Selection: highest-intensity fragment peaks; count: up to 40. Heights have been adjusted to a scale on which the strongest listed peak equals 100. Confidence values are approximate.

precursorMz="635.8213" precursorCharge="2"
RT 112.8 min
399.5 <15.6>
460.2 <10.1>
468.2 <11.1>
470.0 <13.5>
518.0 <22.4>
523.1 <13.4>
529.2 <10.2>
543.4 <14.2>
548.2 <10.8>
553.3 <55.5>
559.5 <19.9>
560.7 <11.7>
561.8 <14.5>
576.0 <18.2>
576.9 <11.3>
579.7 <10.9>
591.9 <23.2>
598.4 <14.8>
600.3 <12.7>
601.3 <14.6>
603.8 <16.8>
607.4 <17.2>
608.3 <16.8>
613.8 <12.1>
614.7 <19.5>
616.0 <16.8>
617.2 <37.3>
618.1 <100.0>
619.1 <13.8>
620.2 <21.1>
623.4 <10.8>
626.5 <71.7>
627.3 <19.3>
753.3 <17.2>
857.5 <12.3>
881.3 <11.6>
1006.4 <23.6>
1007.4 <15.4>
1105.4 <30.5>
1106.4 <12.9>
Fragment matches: y5 (518.0), b5-H2O (620.2), p-H2O^2 (626.5), b6 (753.3), y8 (881.3), b9 (1006.4), b9+i (1007.4), b10 (1105.4), b10+i (1106.4)
Ranking: {"FLETFDGPVVF": 0.55}

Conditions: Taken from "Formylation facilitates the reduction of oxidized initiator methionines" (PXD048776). The material is from Escherichia coli. In vitro reduction of oxidized formylated substrate by MsrA or MsrB; peptides analysed on a 30 cm C18 nanoLC column with an Easy nLC-1200 coupled to an Orbitrap Fusion Lumos, positive mode, data-dependent acquisition with CID ion-trap MS2. Recorded for this sample: method: C18 nanoLC, Orbitrap Fusion Lumos, positive mode, DDA CID. The proteins had been digested by trypsin. Fragmentation method: CID. Fragments were measured at unit resolution, so match them within 0.5 m/z.